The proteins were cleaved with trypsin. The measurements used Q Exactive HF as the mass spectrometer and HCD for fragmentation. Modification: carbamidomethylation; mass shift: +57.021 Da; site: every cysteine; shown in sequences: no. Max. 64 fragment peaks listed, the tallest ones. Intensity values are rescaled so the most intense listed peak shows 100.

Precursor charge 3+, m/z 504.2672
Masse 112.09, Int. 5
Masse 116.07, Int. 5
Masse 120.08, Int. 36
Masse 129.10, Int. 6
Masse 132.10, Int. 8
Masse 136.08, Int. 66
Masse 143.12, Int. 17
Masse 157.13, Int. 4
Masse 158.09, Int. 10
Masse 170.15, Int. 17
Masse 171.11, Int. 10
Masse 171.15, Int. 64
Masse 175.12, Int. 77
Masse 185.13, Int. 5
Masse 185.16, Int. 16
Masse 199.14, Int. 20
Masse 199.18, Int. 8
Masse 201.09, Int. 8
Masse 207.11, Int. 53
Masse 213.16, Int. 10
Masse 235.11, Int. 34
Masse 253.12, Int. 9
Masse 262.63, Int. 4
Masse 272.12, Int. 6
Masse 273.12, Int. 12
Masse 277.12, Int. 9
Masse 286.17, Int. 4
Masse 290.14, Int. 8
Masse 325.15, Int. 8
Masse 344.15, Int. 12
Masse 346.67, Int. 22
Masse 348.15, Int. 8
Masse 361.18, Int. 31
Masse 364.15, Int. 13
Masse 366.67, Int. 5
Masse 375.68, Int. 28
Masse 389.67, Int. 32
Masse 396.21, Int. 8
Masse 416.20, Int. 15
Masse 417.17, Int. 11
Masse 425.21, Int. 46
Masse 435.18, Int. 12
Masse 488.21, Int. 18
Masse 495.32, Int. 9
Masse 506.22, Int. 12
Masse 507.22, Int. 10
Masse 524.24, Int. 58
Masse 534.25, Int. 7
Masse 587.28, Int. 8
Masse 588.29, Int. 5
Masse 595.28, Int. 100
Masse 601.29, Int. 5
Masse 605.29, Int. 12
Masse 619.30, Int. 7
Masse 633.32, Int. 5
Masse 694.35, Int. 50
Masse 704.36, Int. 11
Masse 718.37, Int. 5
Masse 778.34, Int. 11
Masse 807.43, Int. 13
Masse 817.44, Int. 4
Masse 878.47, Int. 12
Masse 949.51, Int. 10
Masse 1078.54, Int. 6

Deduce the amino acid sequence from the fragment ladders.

Precursor record: m/z 504.2672 | charge 3+ | neutral mass 1509.780 Da.

y series from the C-terminal end, starting value H2O + H+ (19.018):
y1 175.12: +156.10 = R
y2 290.14: +115.02 = D
y3 361.18: +71.04 = A
y4 524.24: +163.06 = Y
y5 595.28: +71.04 = A
y6 694.35: +99.07 = V
y7 807.43: +113.08 = L/I
y8 878.47: +71.04 = A
y9 949.51: +71.04 = A
y10 1078.54: +129.03 = E
Delta (MH+ - last y): 432.25 = unidentified residues

b ions: N-terminus first, starting mass one proton (1.007):
b2 199.14: +198.13 = possibly V + V
b3 286.17: +87.03 = S
b(n) 633.32: +347.15 = unidentified residues
b(n) 704.36: +71.04 = A
b(n) 817.44: +113.08 = L/I

Joining the ladders at b 286.17 and y 1078.54: 147.08 = F

These steps get as far as [198.13]SFEAALVAYADR, leaving the gaps open. Read L as L or I.

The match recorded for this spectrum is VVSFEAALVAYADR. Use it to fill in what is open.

198.13 = VV (calculated 198.137)
The peptide's calculated mass is 1509.783 Da.

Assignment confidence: firm, 99%
What each peak is:
175.12 → y1 +R
290.14 → y2 +D
361.18 → y3 +A
524.24 → y4 +Y
262.63 → y4(2+)
595.28 → y5 +A
694.35 → y6 +V
807.43 → y7 +L
878.47 → y8 +A
949.51 → y9 +A
1078.54 → y10 +E
199.14 → b2 +VV
286.17 → b3 +S
633.32 → b6 +FEA
704.36 → b7 +A
817.44 → b8 +L
158.09 → y1-NH3
273.12 → y2-NH3
344.15 → y3-NH3
507.22 → y4-NH3
171.15 → a2
143.12 → internal VA-CO
157.13 → internal AL-CO
171.11 → internal VA
185.13 → internal AL
185.16 → internal LV-CO
201.09 → internal EA
207.11 → internal SF-CO
213.16 → internal LV
235.11 → internal SF
272.12 → internal EAA
277.12 → internal FE
348.15 → internal FEA
364.15 → internal SFE
435.18 → internal SFEA
112.09 → immonium R-NH3
120.08 → immonium F
136.08 → immonium Y